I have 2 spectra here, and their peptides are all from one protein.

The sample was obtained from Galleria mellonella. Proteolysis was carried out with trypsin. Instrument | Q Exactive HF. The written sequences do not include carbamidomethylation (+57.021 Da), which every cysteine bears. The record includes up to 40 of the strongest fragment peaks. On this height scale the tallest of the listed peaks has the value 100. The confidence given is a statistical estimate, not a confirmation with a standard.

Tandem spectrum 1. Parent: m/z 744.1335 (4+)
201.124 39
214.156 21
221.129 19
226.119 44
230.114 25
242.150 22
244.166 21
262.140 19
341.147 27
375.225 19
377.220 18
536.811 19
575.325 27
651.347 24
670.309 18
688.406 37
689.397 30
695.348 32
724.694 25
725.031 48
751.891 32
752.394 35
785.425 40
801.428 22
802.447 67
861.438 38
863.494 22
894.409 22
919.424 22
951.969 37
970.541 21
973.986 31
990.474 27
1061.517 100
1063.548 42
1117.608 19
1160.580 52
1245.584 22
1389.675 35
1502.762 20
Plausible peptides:
#1 KTFPTINPQDETVITQVAEGDKADIDK: 0.99
Identified fragments: 201.124 is internal TV, 226.119 is internal PQ, 230.114 is internal TQ, 262.140 is y2, 341.147 is internal PQD, 375.225 is y3, 377.220 is b3, 575.325 is b5, 651.347 is internal PTINPQ, 670.309 is internal PQDETV, 688.406 is b6, 695.348 is y13(2+), 724.694 is y20(3+), 725.031 is y20(3+)+i, 751.891 is y14(2+), 752.394 is y14(2+)+i, 785.425 is b7-NH3, 801.428 is y15(2+), 802.447 is b7, 861.438 is y8, 973.986 is y18(2+), 990.474 is y9, 1061.517 is y10, 1160.580 is y11, 1389.675 is y13, 1502.762 is y14

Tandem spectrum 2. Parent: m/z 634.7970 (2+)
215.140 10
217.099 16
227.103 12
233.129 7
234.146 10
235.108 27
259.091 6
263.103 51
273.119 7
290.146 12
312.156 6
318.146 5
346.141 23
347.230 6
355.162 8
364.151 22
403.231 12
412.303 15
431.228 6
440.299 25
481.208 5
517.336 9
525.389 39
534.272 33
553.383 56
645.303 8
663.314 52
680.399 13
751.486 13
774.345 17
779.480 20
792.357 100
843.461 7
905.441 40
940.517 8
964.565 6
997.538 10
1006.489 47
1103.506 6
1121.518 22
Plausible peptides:
#1 FDTLEEMIDR: 0.99
Identified fragments: 215.140 is internal TL, 235.108 is a2, 259.091 is internal EE, 263.103 is b2, 273.119 is y2-NH3, 290.146 is y2, 346.141 is b3-H2O, 364.151 is b3, 403.231 is y3, 534.272 is y4, 645.303 is y5-H2O, 663.314 is y5, 774.345 is y6-H2O, 792.357 is y6, 905.441 is y7, 1006.489 is y8, 1103.506 is y9-H2O, 1121.518 is y9

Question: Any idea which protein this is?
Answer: Aldehyde dehydrogenase 1A1-like (LOC113512475, A0A6J1WEK4).

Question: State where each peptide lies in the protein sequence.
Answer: KTFPTINPQDETVITQVAEGDKADIDK (24-50), FDTLEEMIDR (397-406).

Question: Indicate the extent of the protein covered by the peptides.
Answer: Of 489 residues, they cover 37 (8%).